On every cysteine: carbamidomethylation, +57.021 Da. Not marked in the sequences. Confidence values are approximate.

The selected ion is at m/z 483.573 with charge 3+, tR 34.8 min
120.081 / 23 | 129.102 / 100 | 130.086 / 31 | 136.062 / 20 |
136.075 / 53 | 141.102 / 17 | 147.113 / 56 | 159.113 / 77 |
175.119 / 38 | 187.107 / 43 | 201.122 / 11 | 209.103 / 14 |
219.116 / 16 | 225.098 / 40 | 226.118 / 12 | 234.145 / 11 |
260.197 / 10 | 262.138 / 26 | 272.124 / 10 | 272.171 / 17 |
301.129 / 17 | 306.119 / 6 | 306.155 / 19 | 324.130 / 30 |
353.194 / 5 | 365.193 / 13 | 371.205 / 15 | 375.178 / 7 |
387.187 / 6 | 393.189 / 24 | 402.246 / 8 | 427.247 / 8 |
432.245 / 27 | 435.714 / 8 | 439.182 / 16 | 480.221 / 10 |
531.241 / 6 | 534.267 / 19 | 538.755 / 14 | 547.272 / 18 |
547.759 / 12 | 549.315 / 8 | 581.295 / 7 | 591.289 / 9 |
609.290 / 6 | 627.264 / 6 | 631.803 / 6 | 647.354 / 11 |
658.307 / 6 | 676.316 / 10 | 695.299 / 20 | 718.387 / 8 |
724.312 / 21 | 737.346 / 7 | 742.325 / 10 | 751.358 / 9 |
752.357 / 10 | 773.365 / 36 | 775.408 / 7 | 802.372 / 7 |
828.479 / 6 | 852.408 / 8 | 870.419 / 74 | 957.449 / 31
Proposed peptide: VSPAHSPPEN[+0.9840]GLDK
Posterior probability: 99%
Also possible: none close
Modified residues: deamidation on N10 | Chemical formula: C62H97N17O23 | Explained intensity: 53% | Neutral mass: 1447.697 Da
Ions assigned:
y1-H2O: 129.102
y1-NH3: 130.086
y1: 147.113
a2: 159.113
b2: 187.107
y2: 262.138
int(PAH): 306.155
y7++: 387.187
int(SPAH): 393.189
y4: 432.245
y8++: 435.714
int(PPEN[+0.9840]): 439.182
y10-H2O++: 538.755
y5: 547.272
y10++: 547.759
int(PPEN[+0.9840]GL): 609.290
int(PEN[+0.9840]GLD): 627.264
y12++: 631.803
y6-H2O: 658.307
y6: 676.316
y7: 773.365
y8-H2O: 852.408
y8: 870.419
y9: 957.449

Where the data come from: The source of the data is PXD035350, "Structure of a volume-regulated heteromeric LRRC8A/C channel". The study's record names Homo sapiens and Mus musculus. The digest was prepared with trypsin. Instrument = Orbitrap Exploris 480.